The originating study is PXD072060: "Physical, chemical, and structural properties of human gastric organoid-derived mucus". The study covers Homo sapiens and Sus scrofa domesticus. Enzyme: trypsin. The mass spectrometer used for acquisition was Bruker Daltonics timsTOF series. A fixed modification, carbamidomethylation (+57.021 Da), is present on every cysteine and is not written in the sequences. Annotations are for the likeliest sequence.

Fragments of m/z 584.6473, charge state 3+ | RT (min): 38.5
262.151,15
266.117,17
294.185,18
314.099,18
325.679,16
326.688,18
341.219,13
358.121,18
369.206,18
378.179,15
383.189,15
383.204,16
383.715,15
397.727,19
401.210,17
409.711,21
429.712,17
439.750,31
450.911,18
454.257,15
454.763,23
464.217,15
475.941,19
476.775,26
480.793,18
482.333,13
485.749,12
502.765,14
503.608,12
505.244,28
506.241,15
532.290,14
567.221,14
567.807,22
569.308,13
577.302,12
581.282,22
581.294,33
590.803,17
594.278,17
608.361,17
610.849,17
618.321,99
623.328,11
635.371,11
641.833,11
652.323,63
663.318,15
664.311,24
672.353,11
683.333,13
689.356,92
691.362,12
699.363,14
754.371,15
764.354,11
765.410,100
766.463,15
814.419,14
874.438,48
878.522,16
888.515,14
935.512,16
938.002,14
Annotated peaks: 262.151 (y2 +SR), 618.321 (y5 +LQD), 689.356 (y6 +A), 874.438 (y8 +GQ), 581.282 (b5), 652.323 (b6 +A), 765.410 (b7 +L), 383.204 (b7²⁺), 439.750 (b8²⁺ +L), 935.512 (b9 +G), 532.290 (b10²⁺ +Q), 567.807 (b11²⁺ +A), 485.749 (y9-NH3²⁺)
Proposed peptide: LMHQAALLGQALQDSR
Estimated confidence: 0.99
Theoretical neutral mass: 1750.9148 Da; Precursor mass error: +3.0 ppm; Intensity explained: 40%; Source protein: Thioredoxin reductase 1, cytoplasmic (TXNRD1, Q16881); Species: Homo sapiens; Precursor neutral mass: 1750.920 Da; Stretches of unproven order: L1-A5, L12-D14, S15-R16